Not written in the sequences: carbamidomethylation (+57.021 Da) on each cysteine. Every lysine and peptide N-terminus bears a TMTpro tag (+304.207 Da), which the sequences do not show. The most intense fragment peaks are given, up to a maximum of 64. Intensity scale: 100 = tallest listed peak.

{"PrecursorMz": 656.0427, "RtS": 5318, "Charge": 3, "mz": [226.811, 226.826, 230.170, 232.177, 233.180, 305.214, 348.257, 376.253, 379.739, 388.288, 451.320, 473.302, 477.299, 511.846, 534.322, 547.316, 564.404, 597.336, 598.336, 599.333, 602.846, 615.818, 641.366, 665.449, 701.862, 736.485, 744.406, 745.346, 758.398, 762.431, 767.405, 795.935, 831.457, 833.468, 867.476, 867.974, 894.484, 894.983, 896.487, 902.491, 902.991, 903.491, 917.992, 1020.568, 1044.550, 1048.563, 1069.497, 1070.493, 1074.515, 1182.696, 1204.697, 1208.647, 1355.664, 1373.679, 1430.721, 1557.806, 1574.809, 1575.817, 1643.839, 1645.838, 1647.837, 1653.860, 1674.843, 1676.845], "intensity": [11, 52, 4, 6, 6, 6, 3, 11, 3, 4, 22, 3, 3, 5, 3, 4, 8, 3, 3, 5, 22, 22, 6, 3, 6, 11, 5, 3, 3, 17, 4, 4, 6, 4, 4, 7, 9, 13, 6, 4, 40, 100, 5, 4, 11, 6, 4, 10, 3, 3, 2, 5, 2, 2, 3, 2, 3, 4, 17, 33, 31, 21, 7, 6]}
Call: ATGLDALFDATIK plus a sodium ion in place of a proton (+21.982 Da), site not determined
Estimated confidence: moderate
Competing matches: ATGLDALFDATLK + a sodium ion in place of a proton (+21.982 Da) (site open) (very low)
The sequence fits with Ile and with Leu.
Observed mass: 1965.106 Da
Annotated peaks for the first candidate:
* 305.214 = intact tag
* 348.257 = a1
* 376.253 = b1
* 451.320 = y1
* 477.299 = b2
* 534.322 = b3
* 564.404 = y2
* 602.846 = y8²⁺
* 665.449 = y3
* 736.485 = y4
* 762.431 = b5
* 795.935 = y12²⁺
* 833.468 = b6
* 1020.568 = y6
* 1204.697 = y8

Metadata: Digest: trypsin. The data come from Orbitrap Fusion Lumos.